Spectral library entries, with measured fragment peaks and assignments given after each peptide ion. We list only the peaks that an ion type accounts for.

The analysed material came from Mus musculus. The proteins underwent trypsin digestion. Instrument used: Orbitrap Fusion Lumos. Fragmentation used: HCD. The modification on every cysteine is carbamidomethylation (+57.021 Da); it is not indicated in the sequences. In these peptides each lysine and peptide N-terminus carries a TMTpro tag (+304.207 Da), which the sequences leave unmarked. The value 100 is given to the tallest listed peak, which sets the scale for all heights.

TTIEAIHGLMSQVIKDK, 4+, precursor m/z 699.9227
110.071 87 immonium H
195.088 23 HG internal
305.215 31 tag ion
451.321 84 y1
507.310 13 b2
535.813 23 b7++
556.371 23 y4++
564.324 67 b8++
566.348 21 y2
605.905 16 y5++
620.392 20 b3
620.869 24 b9++
622.039 13 y11+++
669.935 15 y6++
686.383 10 b10++
686.886 14 b10++ isotope
713.452 35 y7++
749.439 44 b4
778.971 21 y8++
779.474 29 y8++ isotope
820.475 93 b5
864.026 30 y10++
932.554 26 y11++
933.559 100 b6
ID confidence: 0.90

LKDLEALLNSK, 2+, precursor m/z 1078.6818
305.215 90 tag ion
390.306 21 a1
418.299 48 b1
451.320 71 y1
538.354 81 y2
639.900 30 b6++
652.396 48 y3
765.480 47 y4
822.606 15 a2
850.602 31 b2
878.565 25 y5
949.601 32 y6
965.629 100 b3
1070.174 33 precursor-NH3++
1179.761 17 a5
1191.724 20 y8
1192.732 29 y8 isotope
1207.753 65 b5
1278.795 52 b6
1391.882 21 b7
1504.951 18 b8
1505.955 26 b8 isotope
ID confidence: 0.99

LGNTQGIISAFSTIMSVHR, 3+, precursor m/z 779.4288
110.071 9 immonium H
120.081 18 immonium F
175.119 15 y1
183.112 6 IS-H2O internal
201.123 5 IS internal
295.151 5 y2-NH3
305.214 8 tag ion
312.178 6 y2
418.298 19 b1
475.320 9 b2
498.279 13 y4
589.366 19 b3
629.319 21 y5
672.400 6 b4-H2O
690.412 14 b4
742.408 10 y6
818.472 20 b5
843.455 18 y7
858.465 6 b6-NH3
875.492 100 b6
930.484 40 y8
960.579 9 a7
971.548 5 b7-NH3
988.575 36 b7
1077.552 47 y9
1101.656 7 b8
1148.588 23 y10
1217.605 4 y11-H2O
1235.621 61 y11
1348.708 30 y12
ID confidence: 0.99

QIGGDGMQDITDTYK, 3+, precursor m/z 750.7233
101.071 8 immonium Q
104.053 17 immonium M
136.076 8 immonium Y
217.082 15 TD internal
230.077 10 GGD internal
244.093 31 QD internal
287.099 7 GGDG internal
300.120 7 TDT-H2O internal
305.215 12 tag ion
318.130 6 TDT internal
330.167 6 DIT internal
375.133 7 MQD internal
405.278 7 a1
432.155 6 DGMQ internal
433.273 65 b1
451.320 100 y1
518.365 7 a2
546.358 50 b2
603.379 25 b3
614.384 63 y2
660.401 16 b4
715.432 36 y3
775.428 42 b5
812.446 7 y4-H2O
815.423 7 b6-NH3
830.459 32 y4
832.449 92 b6
913.498 10 y5-H2O
931.507 46 y5
935.489 12 a7
963.490 47 b7
1091.551 12 b8
1206.575 43 b9
1319.659 6 b10
ID confidence: 0.99

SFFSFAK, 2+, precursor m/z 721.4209
120.081 100 immonium F
305.215 42 tag ion
364.252 9 a1
392.247 24 b1
451.320 51 y1
511.321 6 a2
522.357 20 y2
539.318 16 b2
658.392 10 a3
669.426 13 y3
686.384 21 b3
756.459 19 y4
773.415 25 b4
892.493 9 a5
902.471 8 b5-H2O
903.527 12 y5
920.484 19 b5
991.525 20 b6
ID confidence: 0.99